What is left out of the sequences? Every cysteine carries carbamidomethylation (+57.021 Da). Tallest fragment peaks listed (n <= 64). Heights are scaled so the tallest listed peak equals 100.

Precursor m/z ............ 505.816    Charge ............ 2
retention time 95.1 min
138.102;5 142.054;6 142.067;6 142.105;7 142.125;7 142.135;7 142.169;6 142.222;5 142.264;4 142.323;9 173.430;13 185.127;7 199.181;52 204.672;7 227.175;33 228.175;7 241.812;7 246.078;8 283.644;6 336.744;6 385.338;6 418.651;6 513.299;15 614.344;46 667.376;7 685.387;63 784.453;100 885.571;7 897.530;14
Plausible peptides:
- LLVATSVAAR[+10.0083] (99%)
Chemical formula: C38[13C]6H81N9[15N]4O13
Intensity explained: 71%
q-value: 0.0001
Taxon: Homo sapiens
Observed mass: 1009.617 Da
Fragment assignments:
138.102;5[?] 142.054;6[?] 142.067;6[?] 142.105;7[?] 142.125;7[?] 142.135;7[?] 142.169;6[?] 142.222;5[?] 142.264;4[?] 142.323;9[?] 173.430;13[?] 185.127;7[y1] 199.181;52[a2] 204.672;7[?] 227.175;33[b2] 228.175;7[?] 241.812;7[?] 246.078;8[?] 283.644;6[?] 336.744;6[?] 385.338;6[?] 418.651;6[?] 513.299;15[y5] 614.344;46[y6] 667.376;7[y7-H2O] 685.387;63[y7] 784.453;100[y8] 885.571;7[?] 897.530;14[y9]

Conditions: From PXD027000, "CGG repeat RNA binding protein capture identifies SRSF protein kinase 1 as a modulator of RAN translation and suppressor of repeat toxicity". The specimen is from Homo sapiens. Recorded for this sample: strain: HEK293T; material: cells; extract: FLAG pull-down of PP7-tagged RNA. Enzyme used for proteolysis: trypsin. The fragmentation method was HCD, and the measurements were made on Orbitrap Fusion.